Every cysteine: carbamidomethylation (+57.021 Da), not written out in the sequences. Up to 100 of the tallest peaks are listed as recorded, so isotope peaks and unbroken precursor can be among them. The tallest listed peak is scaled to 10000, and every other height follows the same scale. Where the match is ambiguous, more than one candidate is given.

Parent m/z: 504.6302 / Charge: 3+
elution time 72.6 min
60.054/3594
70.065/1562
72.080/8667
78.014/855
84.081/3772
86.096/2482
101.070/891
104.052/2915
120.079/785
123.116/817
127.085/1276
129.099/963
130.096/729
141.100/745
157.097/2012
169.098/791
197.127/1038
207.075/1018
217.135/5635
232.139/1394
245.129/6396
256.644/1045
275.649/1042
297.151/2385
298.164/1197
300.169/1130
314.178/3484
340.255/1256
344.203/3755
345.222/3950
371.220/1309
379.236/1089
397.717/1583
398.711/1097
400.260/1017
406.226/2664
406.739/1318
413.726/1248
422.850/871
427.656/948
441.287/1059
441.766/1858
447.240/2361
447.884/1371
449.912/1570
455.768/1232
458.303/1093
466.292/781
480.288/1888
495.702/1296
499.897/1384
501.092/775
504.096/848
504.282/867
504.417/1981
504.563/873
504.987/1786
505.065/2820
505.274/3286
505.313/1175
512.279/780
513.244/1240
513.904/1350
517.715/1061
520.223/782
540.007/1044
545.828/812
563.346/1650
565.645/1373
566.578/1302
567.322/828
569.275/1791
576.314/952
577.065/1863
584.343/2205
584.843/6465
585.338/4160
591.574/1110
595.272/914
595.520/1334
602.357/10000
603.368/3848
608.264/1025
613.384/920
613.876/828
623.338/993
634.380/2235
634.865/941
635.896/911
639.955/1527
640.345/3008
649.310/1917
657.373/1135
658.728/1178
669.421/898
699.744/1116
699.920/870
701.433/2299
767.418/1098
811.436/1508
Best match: MLVPAQK[Carbamyl]VGSIIGR 90%
Error: +2.2 ppm
Explained intensity: 45%
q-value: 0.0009
From protein: Poly(RC)-binding protein 1 (L484_024555, W9RHP7)
Order taken from the database: M1-L2, P4-A5, G9-S10, G13-R14
Fragment matches: 70.065 [immonium P], 72.080 [immonium V], 86.096 [immonium L/I], 101.070 [immonium Q], 104.052 [immonium M], 157.097 [internal VG], 197.127 [internal VP], 217.135 [a2+], 232.139 [y2+], 245.129 [b2+], 297.151 [internal PAQ], 344.203 [b3+], 345.222 [y3+], 397.717 [b7-NH3++], 406.226 [b7++], 441.287 [y4-NH3+], 447.240 [b8-NH3++], 455.768 [b8++], 458.303 [y4+], 512.279 [b5+], 567.322 [internal PAQK[Carbamyl]V], 584.343 [b11++], 584.843 [y11++], 602.357 [y6+], 634.380 [y12++], 640.345 [b6+], 701.433 [y7+], 811.436 [b7+]

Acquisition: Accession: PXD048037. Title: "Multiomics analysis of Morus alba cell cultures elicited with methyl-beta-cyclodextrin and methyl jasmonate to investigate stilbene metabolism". The sample is from Morus alba. Experimental condition: material: suspension culture cells; extract: total protein, phenol extraction, tryptic digest. Digestion was done with trypsin. Acquisition: CID on 6550 iFunnel Q-TOF LC/MS.